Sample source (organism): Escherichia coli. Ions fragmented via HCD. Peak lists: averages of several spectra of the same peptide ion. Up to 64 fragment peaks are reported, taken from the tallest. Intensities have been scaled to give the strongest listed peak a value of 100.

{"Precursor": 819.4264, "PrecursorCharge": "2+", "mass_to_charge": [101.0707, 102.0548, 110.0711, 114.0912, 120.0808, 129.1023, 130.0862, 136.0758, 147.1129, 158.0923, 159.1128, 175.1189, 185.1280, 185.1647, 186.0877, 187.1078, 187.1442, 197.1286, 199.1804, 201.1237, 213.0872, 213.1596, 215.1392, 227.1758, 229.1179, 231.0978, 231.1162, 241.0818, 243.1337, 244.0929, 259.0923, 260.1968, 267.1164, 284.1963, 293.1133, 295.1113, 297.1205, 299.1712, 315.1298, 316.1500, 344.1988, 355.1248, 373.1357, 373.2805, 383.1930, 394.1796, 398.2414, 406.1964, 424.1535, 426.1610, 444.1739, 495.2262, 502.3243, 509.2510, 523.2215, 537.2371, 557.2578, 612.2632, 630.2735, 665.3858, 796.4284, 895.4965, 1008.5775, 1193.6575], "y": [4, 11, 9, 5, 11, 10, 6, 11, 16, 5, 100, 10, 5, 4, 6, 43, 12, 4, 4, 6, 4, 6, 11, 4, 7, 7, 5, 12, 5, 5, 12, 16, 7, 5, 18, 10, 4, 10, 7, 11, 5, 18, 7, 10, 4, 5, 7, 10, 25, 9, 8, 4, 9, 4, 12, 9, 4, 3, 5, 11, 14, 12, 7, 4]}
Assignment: SVEENALVMYEILK
Estimated confidence: 0.99
Next best: none in contention
PTMs: none | Intensity explained: 87% | Cleavages seen: 11 of 13 | Protein: Xylose isomerase (xylA, P00944) | Residues: 314-327 | Species: Escherichia coli
Matched peaks:
147.1129,y1+
260.1968,y2+
373.2805,y3+
502.3243,y4+
665.3858,y5+
796.4284,y6+
895.4965,y7+
1008.5775,y8+
1193.6575,y10+
187.1078,b2+
316.1500,b3+
630.2735,b6+
129.1023,y1-H2O+
130.0862,y1-NH3+
612.2632,b6-H2O+
159.1128,a2+
158.0923,internal NA-CO
185.1280,internal AL
185.1647,internal LV-CO
186.0877,internal NA
199.1804,internal IL-CO
201.1237,internal VE-CO
213.1596,internal LV
215.1392,internal EI-CO
227.1758,internal IL
229.1179,internal VE
231.0978,internal EE-CO
231.1162,internal VM
241.0818,internal EE-H2O
243.1337,internal EI
244.0929,internal EN
259.0923,internal EE
267.1164,internal MY-CO
284.1963,internal ALV
293.1133,internal YE
295.1113,internal MY
297.1205,internal ENA-H2O
299.1712,internal NAL
315.1298,internal ENA
344.1988,internal LVM
355.1248,internal EEN-H2O
373.1357,internal EEN
394.1796,internal VMY
398.2414,internal NALV
406.1964,internal YEI
424.1535,internal MYE
444.1739,internal EENA
523.2215,internal VMYE
537.2371,internal MYEI
102.0548,immonium E
136.0758,immonium Y